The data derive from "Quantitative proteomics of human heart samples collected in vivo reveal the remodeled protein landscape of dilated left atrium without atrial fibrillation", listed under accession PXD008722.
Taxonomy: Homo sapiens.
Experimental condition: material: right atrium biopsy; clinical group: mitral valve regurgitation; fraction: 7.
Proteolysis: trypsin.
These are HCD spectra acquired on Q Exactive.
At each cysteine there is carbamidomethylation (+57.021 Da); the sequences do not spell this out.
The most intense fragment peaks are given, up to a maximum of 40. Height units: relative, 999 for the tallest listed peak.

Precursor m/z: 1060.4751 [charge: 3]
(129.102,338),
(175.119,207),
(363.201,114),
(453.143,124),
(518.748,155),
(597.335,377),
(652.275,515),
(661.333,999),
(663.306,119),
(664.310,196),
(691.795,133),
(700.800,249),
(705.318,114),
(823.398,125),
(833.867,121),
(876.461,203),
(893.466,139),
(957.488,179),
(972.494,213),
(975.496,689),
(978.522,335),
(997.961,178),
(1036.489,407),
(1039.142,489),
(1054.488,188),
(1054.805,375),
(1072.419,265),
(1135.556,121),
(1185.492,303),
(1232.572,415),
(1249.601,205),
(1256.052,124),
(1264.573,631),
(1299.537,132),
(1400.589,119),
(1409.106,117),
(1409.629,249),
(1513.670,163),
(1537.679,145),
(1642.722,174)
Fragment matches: 175.119: y1+ | 661.333: y5+ | 876.461: y7+ | 1036.489: y8+ | 518.748: y8++ | 1135.556: y9+ | 1249.601: y10+ | 1409.629: y11+ | 705.318: y11++ | 1537.679: y12+ | 833.867: y13++ | 997.961: y16++ | 1054.488: y17++ | 1264.573: y20++ | 1409.106: y22++ | 363.201: b3+ | 652.275: b5+ | 1072.419: b8+ | 1185.492: b9+ | 1299.537: b10+ | 1400.589: b11+ | 700.800: b11++ | 1513.670: b12+ | 1642.722: b13+ | 597.335: y5-CH4SO+ | 972.494: y8-CH4SO+ | 1232.572: y10-NH3+ | 1256.052: y20-NH3++ | 691.795: b11-H2O++ | 1039.142: p-CH4SO+++ | 1054.805: p-NH3+++ | 453.143: int. YCE
Possible sequences:
1. KAYCEPCYINTLEQCNVCSKPIM[Oxidation]ER [0.99]
Mods: oxidation on M23; Molecular formula: C132H211N37O44S5; Calculated mass: 3178.4014 Da; Precursor mass error: +0.6 ppm; Explained intensity: 80%; Cleavages seen: 15 of 24; Protein's organism: Homo sapiens; Observed mass: 3178.403 Da; Order not shown by the fragments: K1-Y3, C4-E5, P6-Y8, S19-K20, P21-E24